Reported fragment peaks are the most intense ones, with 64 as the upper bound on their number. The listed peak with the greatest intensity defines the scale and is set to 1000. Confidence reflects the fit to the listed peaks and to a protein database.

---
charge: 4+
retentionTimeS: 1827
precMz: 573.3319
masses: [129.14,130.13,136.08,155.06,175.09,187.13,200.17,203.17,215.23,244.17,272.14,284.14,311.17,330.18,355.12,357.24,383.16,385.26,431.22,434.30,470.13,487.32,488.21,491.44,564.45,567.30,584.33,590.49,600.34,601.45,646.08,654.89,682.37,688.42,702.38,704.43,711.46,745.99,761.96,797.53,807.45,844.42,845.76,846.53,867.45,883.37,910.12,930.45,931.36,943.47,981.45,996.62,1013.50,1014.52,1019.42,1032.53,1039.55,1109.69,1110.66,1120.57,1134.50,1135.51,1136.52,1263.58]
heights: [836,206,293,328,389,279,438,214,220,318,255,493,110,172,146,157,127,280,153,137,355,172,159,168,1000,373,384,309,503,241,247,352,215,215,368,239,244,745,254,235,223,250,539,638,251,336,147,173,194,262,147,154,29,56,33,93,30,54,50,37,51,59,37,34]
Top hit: KAVSTLPADVQAKNPWAKPLR
Reliability: 99%
Formula: C104H172N30O28; Calculated monoisotopic mass: 2289.2957 Da; Precursor error: +1.2 ppm; Share of listed intensity explained: 45%; Cleavages seen: 14 of 20; Neutral mass: 2289.298 Da
Interpreted peaks: 175.09 = y1; 200.17 = b2; 244.17 = b5^2; 385.26 = y3; 434.30 = y7^2; 470.13 = y12^3; 487.32 = b5; 491.44 = y8^2; 564.45 = y15^3; 567.30 = y5-NH3; 584.33 = y5; 600.34 = b6; 601.45 = b6 13C; 654.89 = y11^2; 704.43 = y12^2; 761.96 = y13^2; 797.53 = y14^2; 845.76 = y15^2; 867.45 = y7; 883.37 = b9; 981.45 = y8; 996.62 = y18^2; 1109.69 = y9

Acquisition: The proteins were cleaved with trypsin. Instrument: Orbitrap Fusion; fragmentation: HCD. The fragment scans are low resolution (about ±0.5 m/z).